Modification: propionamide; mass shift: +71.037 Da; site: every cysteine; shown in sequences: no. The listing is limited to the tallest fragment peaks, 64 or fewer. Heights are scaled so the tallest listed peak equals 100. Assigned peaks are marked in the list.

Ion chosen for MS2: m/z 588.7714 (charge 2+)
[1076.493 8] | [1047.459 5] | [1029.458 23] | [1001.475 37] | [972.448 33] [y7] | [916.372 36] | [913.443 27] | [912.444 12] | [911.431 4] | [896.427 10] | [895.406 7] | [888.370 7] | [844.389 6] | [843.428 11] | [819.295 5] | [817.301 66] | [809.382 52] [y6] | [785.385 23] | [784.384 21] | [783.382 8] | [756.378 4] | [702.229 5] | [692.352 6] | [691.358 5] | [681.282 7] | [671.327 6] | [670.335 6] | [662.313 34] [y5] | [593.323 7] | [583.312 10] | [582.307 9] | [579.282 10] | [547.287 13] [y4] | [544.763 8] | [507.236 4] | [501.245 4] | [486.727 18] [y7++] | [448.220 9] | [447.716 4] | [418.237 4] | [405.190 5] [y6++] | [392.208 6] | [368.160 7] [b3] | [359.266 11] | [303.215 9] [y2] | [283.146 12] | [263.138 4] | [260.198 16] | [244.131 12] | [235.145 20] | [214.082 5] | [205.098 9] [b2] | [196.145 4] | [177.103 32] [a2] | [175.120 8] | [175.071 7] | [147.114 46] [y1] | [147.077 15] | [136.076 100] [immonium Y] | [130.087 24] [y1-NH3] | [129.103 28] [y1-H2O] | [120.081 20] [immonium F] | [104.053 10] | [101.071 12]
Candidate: GFYFDEDRK
Probability correct: 99%
Not ruled out: none found
Mods: none; Chemical formula: C54H73N13O17; Calculated mass: 1175.5247 Da; Precursor error: +3.0 ppm; Explained intensity: 43%; Measured neutral mass: 1175.528 Da

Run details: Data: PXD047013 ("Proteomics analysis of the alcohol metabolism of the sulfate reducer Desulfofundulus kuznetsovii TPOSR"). Material from Desulfofundulus sp. TPOSR was analysed. Sample conditions: strain: TPOSR (DSM 110707); genome: GCF_011393055.1; material: cells; treatment: lactate (20 mM) as electron donor; time: mid-exponential phase. Digestion: trypsin. The measurements used Orbitrap Exploris 480 as the mass spectrometer and HCD for fragmentation.